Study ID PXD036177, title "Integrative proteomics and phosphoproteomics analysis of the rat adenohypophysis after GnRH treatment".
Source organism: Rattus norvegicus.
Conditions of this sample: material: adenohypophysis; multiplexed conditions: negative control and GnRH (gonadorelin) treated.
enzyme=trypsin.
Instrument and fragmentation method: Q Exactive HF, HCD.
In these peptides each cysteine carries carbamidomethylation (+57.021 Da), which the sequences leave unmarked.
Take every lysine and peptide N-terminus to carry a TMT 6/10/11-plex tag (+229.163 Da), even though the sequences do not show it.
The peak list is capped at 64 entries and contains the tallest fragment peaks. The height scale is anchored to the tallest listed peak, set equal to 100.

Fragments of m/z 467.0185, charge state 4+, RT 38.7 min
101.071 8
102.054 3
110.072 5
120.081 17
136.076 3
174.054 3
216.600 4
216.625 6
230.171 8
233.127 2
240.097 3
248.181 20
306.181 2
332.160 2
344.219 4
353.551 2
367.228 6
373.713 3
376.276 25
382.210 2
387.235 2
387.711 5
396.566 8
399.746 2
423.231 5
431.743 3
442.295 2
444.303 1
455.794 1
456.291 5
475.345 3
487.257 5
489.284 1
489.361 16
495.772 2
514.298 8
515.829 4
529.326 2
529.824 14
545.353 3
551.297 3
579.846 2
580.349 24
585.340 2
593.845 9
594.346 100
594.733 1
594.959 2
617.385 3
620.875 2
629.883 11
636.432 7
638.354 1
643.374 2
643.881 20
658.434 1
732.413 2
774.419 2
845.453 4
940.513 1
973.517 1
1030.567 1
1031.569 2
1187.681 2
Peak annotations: 376.28: y1 | 489.36: y2 | 636.43: y3 | 367.23: b1 | 514.30: b2 | 306.18: b3²⁺ | 774.42: b4 | 387.71: b4²⁺ | 845.45: b5 | 423.23: b5²⁺ | 973.52: b6 | 487.26: b6²⁺ | 551.30: b7²⁺ | 332.16: int PYA | 101.07: imm Q | 110.07: imm H | 120.08: imm F | 136.08: imm Y | 230.17: tag ion
Proposed sequence: HFPYAQQQFLK
Chance of being right: 99%
PTMs: only the fixed ones
Chemical formula: C84[13C]8H135N19[15N]2O20
Calculated monoisotopic mass: 1864.0401 Da
Error: +2.5 ppm
Intensity explained: 31%
Backbone bonds with an ion: 10 of 10
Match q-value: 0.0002